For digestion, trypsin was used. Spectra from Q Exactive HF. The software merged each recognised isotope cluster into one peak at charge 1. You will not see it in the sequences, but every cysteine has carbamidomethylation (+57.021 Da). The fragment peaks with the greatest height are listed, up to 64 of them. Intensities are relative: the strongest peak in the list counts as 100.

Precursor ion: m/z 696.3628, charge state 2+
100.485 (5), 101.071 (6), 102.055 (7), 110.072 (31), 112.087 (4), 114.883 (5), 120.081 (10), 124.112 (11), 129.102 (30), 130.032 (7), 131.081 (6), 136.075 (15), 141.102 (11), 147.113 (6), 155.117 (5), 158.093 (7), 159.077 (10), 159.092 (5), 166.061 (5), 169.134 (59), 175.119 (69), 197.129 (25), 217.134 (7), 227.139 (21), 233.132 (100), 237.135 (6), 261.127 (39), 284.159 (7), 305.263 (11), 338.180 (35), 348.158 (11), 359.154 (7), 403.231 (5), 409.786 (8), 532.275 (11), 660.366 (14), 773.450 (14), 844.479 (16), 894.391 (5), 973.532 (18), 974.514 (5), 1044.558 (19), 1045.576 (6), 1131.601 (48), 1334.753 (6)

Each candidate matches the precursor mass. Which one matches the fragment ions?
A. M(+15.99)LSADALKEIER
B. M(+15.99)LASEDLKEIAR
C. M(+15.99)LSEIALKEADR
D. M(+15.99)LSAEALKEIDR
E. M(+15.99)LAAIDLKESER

Answer: D
For the b and y ions, the match counts are 6 for A, 5 for B, 5 for C, 11 for D and 3 for E.

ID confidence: very high
Fragment matches: y1 +R 175.12 | y3 +ID 403.23 | y4 +E 532.28 | y5 +K 660.37 | y6 +L 773.45 | y7 +A 844.48 | y8 +E 973.53 | y9 +A 1044.56 | y10 +S 1131.60 | b2 +M(+15.99)L 261.13 | b3 +S 348.16 | y1-NH3 158.09 | b2-CH4SO 197.13 | b3-CH4SO 284.16 | a2 233.13 | internal SA-CO 131.08 | internal SA 159.08 | internal SAEA 359.15 | imm E 102.06 | imm R-NH3 112.09